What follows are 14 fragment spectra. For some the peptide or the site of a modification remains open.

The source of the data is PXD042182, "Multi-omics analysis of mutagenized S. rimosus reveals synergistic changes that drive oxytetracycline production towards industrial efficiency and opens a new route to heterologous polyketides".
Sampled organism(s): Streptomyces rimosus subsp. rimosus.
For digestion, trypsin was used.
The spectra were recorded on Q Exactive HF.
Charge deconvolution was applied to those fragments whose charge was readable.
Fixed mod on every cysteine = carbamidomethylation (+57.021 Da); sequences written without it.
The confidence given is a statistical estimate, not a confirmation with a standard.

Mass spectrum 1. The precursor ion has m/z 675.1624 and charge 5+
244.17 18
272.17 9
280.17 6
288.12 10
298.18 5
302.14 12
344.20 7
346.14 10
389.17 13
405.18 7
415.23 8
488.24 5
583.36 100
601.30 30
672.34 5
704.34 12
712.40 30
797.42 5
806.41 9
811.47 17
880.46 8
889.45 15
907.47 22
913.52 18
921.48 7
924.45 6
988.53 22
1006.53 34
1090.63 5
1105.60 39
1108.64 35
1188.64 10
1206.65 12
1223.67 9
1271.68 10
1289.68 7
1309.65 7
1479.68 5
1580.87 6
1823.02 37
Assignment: ALAGAGHEVTVVTTADVAPVFAADPVTVEPTLPR 0.90
Mods: none; Formula: C151H243N39O48; Precursor error: -0.5 ppm; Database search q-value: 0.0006
Peak labels:
| m/z | ion |
|---|---|
| 272.17 | y2 |
| 583.36 | y5 |
| 712.40 | y6 |
| 811.47 | y7 |
| 1108.64 | y10 |
| 1223.67 | y11 |
| 806.41 | b9 |
| 907.47 | b10 |
| 1006.53 | b11 |
| 1105.60 | b12 |
| 1206.65 | b13 |
| 1090.63 | y10-H2O |
| 889.45 | b10-H2O |
| 988.53 | b11-H2O |
| 1188.64 | b13-H2O |
| 1289.68 | b14-H2O |
| 280.17 | internal PVT-H2O |
| 288.12 | internal TAD |
| 298.18 | internal PVT |
| 344.20 | internal PVF |
| 389.17 | internal TTAD |
| 405.18 | internal FAAD |
| 415.23 | internal APVF |
| 601.30 | internal PVFAAD |

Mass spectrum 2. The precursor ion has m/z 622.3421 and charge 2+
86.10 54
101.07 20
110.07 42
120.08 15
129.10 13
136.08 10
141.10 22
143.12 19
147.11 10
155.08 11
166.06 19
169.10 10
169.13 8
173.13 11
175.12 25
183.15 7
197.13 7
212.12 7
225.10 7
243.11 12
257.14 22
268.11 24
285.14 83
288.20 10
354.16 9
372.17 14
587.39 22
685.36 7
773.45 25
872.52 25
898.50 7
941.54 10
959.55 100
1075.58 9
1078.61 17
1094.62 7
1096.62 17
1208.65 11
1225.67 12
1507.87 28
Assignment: FHSVADLVSLR 0.99
Mods: none; Formula: C56H90N16O16; Precursor error: -1.9 ppm; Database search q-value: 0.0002
Peak labels:
| m/z | ion |
|---|---|
| 175.12 | y1 |
| 288.20 | y2 |
| 587.39 | y5 |
| 773.45 | y7 |
| 872.52 | y8 |
| 959.55 | y9 |
| 1096.62 | y10 |
| 285.14 | b2 |
| 372.17 | b3 |
| 941.54 | y9-H2O |
| 1078.61 | y10-H2O |
| 354.16 | b3-H2O |
| 257.14 | a2 |
| 225.10 | internal HS |
| 86.10 | Imm-L/I |
| 110.07 | Imm-H |
| 120.08 | Imm-F |

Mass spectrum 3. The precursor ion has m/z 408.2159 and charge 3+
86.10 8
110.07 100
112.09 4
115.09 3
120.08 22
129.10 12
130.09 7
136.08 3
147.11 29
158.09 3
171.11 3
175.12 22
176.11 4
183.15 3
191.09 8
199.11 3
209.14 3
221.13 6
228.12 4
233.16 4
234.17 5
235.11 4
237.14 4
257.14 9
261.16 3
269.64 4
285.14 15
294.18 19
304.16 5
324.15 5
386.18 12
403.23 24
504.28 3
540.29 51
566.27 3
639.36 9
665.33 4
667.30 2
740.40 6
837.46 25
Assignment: HFTPTVHVER 0.99
Mods: none; Formula: C55H83N17O15; Precursor error: +0.3 ppm; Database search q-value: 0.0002
Peak labels:
| m/z | ion |
|---|---|
| 175.12 | y1 |
| 304.16 | y2 |
| 403.23 | y3 |
| 540.29 | y4 |
| 639.36 | y5 |
| 740.40 | y6 |
| 837.46 | y7 |
| 285.14 | b2 |
| 386.18 | b3 |
| 158.09 | y1-NH3 |
| 566.27 | b5-H2O |
| 665.33 | b6-H2O |
| 257.14 | a2 |
| 171.11 | internal TP-CO |
| 199.11 | internal TP |
| 209.14 | internal VH-CO |
| 237.14 | internal VH |
| 110.07 | Imm-H |
| 112.09 | Imm-R-NH3 |
| 120.08 | Imm-F |

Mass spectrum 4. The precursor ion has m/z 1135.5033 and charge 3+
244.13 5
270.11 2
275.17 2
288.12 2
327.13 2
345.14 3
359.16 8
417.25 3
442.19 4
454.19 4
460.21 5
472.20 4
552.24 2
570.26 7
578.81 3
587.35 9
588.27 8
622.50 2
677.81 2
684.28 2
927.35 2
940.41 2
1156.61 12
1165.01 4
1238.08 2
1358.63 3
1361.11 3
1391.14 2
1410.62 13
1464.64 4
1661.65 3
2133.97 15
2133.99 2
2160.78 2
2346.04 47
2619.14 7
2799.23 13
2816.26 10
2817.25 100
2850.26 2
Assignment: TAADTQPTGSEPDGSEQSGTESDGSRPGDAVAAAGK 0.90
Mods: none; Formula: C134H214N42O62; Precursor error: -0.1 ppm; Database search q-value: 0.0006
Peak labels:
| m/z | ion |
|---|---|
| 275.17 | y3 |
| 417.25 | y5 |
| 587.35 | y7 |
| 1156.61 | y13 |
| 578.81 | y13(2+) |
| 2133.97 | y23 |
| 2346.04 | y25 |
| 2619.14 | y28 |
| 2817.25 | y30 |
| 244.13 | b3 |
| 359.16 | b4 |
| 460.21 | b5 |
| 588.27 | b6 |
| 1165.01 | y25-NH3(2+) |
| 2799.23 | y30-H2O |
| 1464.64 | y31-NH3(2+) |
| 442.19 | b5-H2O |
| 570.26 | b6-H2O |
| 270.11 | internal PDG |
| 288.12 | internal ADT |
| 327.13 | internal DTQ-H2O |
| 345.14 | internal DTQ |
| 472.20 | internal PTGSE |

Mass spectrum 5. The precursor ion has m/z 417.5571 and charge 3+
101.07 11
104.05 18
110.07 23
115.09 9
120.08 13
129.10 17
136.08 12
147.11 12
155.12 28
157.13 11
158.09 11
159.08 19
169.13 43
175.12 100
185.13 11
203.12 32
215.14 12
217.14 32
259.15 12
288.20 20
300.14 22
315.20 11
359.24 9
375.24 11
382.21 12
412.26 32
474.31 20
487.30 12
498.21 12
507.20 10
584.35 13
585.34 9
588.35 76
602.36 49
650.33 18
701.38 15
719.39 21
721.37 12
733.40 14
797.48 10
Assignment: HMGTAVLEPPAK 0.90
Mods: none; Formula: C55H91N15O16S; Precursor error: +0.5 ppm; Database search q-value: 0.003
Peak labels:
| m/z | ion |
|---|---|
| 147.11 | y1 |
| 315.20 | y3 |
| 412.26 | y4 |
| 498.21 | b5 |
| 129.10 | y1-H2O |
| 104.05 | Imm-M |
| 110.07 | Imm-H |

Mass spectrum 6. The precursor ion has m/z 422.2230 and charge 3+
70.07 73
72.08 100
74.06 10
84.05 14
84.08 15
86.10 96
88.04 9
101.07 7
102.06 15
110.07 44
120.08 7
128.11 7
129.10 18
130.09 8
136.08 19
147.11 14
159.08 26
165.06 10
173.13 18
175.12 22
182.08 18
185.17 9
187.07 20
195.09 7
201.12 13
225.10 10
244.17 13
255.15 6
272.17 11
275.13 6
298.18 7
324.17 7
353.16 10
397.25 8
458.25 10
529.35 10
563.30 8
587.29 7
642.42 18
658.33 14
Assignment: SHVLDPDSGLPK 0.90
Mods: none; Formula: C55H89N15O19; Precursor error: +1.0 ppm; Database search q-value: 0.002
Peak labels:
| m/z | ion |
|---|---|
| 147.11 | y1 |
| 74.06 | y1(2+) |
| 244.17 | y2 |
| 225.10 | b2 |
| 324.17 | b3 |
| 129.10 | y1-H2O |
| 130.09 | y1-NH3 |
| 397.25 | y4-NH3 |
| 70.07 | Imm-P |
| 72.08 | Imm-V |
| 84.08 | Imm-K-NH3 |
| 86.10 | Imm-L/I |
| 88.04 | Imm-D |
| 110.07 | Imm-H |

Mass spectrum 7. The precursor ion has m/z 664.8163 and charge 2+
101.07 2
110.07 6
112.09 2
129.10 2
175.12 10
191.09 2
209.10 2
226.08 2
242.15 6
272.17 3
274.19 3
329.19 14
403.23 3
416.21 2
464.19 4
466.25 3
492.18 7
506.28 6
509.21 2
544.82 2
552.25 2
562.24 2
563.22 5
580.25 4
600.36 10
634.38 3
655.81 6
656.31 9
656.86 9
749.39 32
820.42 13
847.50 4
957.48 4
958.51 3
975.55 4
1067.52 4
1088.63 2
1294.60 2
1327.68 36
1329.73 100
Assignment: QDQHAPWHPGR 0.99
Mods: none; Formula: C58H81N21O16; Precursor error: +0.8 ppm; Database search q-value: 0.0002
Peak labels:
| m/z | ion |
|---|---|
| 175.12 | y1 |
| 329.19 | y3 |
| 466.25 | y4 |
| 749.39 | y6 |
| 820.42 | y7 |
| 957.48 | y8 |
| 509.21 | b4 |
| 580.25 | b5 |
| 226.08 | b2-H2O |
| 492.18 | b4-NH3 |
| 562.24 | b5-H2O |
| 563.22 | b5-NH3 |
| 101.07 | a1 |
| 552.25 | a5 |
| 655.81 | precursor-H2O(2+) |
| 656.31 | precursor-NH3(2+) |
| 110.07 | Imm-H |
| 112.09 | Imm-R-NH3 |

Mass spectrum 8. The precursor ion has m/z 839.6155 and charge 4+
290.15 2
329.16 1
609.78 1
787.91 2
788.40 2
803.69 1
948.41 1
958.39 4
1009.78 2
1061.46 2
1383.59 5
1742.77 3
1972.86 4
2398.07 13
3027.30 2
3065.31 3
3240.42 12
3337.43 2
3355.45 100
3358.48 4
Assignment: DGRPGSGSEDGRPDTEPGSGPEGGRPGSGSGSEDR 0.60
Peak labels:
| m/z | ion |
|---|---|
| 290.15 | y2 |
| 948.41 | y10 |
| 609.78 | y13(2+) |
| 1742.77 | y19 |
| 1972.86 | y21 |
| 2398.07 | y25 |
| 3027.30 | y32 |
| 1009.78 | y32(3+) |
| 3240.42 | y34 |
| 329.16 | b3 |
| 958.39 | b10 |
| 1383.59 | b14 |
| 3355.45 | precursor |

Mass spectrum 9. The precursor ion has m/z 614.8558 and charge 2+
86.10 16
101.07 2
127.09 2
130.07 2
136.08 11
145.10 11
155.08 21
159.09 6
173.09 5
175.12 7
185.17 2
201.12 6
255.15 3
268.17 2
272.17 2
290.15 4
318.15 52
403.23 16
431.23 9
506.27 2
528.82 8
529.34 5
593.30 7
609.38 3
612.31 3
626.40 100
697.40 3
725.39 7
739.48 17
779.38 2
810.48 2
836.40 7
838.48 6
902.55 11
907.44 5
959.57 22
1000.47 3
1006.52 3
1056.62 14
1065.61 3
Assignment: TAPGYLPGILAR 0.99
Mods: none; Formula: C57H93N15O15; Precursor error: -0.4 ppm; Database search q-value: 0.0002
Peak labels:
| m/z | ion |
|---|---|
| 175.12 | y1 |
| 626.40 | y6 |
| 739.48 | y7 |
| 902.55 | y8 |
| 959.57 | y9 |
| 1056.62 | y10 |
| 528.82 | y10(2+) |
| 173.09 | b2 |
| 609.38 | y6-NH3 |
| 155.08 | b2-H2O |
| 145.10 | a2 |
| 268.17 | internal LPG |
| 318.15 | internal PGY |
| 431.23 | internal PGYL |
| 86.10 | Imm-L/I |
| 136.08 | Imm-Y |

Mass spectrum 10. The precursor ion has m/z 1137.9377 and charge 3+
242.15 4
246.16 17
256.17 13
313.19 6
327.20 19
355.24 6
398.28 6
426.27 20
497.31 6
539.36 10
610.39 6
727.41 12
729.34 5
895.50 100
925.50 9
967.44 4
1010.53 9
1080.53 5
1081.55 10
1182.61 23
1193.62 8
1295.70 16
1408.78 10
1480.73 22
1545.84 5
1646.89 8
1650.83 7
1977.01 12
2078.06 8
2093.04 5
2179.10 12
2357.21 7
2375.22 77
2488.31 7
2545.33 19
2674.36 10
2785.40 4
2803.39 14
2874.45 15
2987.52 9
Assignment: LQALIAAGWPQHHLAVRLGM(+15.99)SDANFATTLHR 0.85
Mods: oxidation on M20; Formula: C152H239N47O41S; Precursor error: +3.8 ppm; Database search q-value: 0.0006
Peak labels:
| m/z | ion |
|---|---|
| 2674.36 | y23 |
| 242.15 | b2 |
| 313.19 | b3 |
| 426.27 | b4 |
| 539.36 | b5 |
| 610.39 | b6 |
| 2987.52 | b28 |

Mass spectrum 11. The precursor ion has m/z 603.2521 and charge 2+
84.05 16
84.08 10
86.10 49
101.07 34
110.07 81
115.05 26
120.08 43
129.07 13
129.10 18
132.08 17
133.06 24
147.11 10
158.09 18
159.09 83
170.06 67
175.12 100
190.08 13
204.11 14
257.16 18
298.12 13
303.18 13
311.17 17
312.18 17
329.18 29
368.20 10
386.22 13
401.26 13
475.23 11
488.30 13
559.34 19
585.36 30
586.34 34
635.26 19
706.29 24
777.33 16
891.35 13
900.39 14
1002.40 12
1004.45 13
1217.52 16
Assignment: WQEGHSGSFGGG 0.90
Mods: none; Formula: C52H68N16O18; Precursor error: -0.1 ppm; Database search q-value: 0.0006
Peak labels:
| m/z | ion |
|---|---|
| 133.06 | y2 |
| 190.08 | y3 |
| 891.35 | y10 |
| 115.05 | y2-H2O |
| 1002.40 | y11-NH3 |
| 298.12 | b2-NH3 |
| 84.05 | Imm-E-H2O |
| 101.07 | Imm-Q |
| 110.07 | Imm-H |
| 120.08 | Imm-F |
| 159.09 | Imm-W |

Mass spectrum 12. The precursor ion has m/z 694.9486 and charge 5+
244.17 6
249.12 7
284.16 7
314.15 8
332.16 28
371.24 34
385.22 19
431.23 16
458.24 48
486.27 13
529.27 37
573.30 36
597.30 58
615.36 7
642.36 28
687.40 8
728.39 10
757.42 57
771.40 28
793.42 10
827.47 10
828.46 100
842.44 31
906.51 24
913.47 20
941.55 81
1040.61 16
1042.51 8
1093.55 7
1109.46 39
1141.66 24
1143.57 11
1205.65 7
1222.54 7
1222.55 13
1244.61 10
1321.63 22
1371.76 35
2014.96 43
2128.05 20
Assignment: RLDPDVPLPAYGHPGDAGADLVTTEAAELAPGER 0.90
Mods: none; Formula: C151H236N42O52; Precursor error: -1.4 ppm; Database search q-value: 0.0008
Peak labels:
| m/z | ion |
|---|---|
| 458.24 | y4 |
| 529.27 | y5 |
| 642.36 | y6 |
| 771.40 | y7 |
| 842.44 | y8 |
| 913.47 | y9 |
| 1042.51 | y10 |
| 1143.57 | y11 |
| 1244.61 | y12 |
| 385.22 | b3 |
| 597.30 | b5 |
| 793.42 | b7 |
| 906.51 | b8 |
| 2014.96 | b20 |
| 2128.05 | b21 |
| 332.16 | internal PAY |

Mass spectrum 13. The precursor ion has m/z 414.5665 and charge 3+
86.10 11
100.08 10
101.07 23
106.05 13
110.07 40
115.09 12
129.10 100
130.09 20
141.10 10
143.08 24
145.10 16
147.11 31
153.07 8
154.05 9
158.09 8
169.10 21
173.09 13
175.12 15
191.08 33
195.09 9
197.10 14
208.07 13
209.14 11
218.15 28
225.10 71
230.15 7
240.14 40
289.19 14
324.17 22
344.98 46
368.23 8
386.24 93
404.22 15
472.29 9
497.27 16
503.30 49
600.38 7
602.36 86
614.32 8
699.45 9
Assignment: ATKPAASTQPAAK 0.90
Mods: none; Formula: C53H92N16O18; Precursor error: +0.1 ppm; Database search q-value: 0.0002
Peak labels:
| m/z | ion |
|---|---|
| 147.11 | y1 |
| 218.15 | y2 |
| 289.19 | y3 |
| 145.10 | y3(2+) |
| 386.24 | y4 |
| 173.09 | b2 |
| 129.10 | y1-H2O |
| 130.09 | y1-NH3 |
| 368.23 | y4-H2O |
| 497.27 | y5-NH3 |
| 240.14 | internal PAA |
| 101.07 | Imm-Q |

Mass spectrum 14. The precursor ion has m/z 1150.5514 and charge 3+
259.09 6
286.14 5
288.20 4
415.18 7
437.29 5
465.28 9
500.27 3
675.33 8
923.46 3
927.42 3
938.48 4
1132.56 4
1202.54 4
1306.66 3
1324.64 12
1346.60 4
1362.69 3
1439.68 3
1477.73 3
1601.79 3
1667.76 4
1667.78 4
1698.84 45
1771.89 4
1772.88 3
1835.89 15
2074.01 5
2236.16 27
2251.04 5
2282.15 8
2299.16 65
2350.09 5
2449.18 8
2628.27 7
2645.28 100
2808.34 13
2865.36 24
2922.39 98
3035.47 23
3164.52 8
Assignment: GVEELGGYPVVVRPSFTMGGAGSGFAHDEEELR 0.90
Mods: none; Formula: C151H229N41O50S; Precursor error: -1.0 ppm; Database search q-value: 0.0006
Peak labels:
| m/z | ion |
|---|---|
| 288.20 | y2 |
| 675.33 | y5 |
| 927.42 | y7 |
| 1202.54 | y10 |
| 1346.60 | y12 |
| 2251.04 | y21 |
| 2350.09 | y22 |
| 2449.18 | y23 |
| 2645.28 | y25 |
| 2808.34 | y26 |
| 2865.36 | y27 |
| 2922.39 | y28 |
| 3035.47 | y29 |
| 3164.52 | y30 |
| 286.14 | b3 |
| 415.18 | b4 |
| 2628.27 | y25-NH3 |
| 259.09 | internal EE |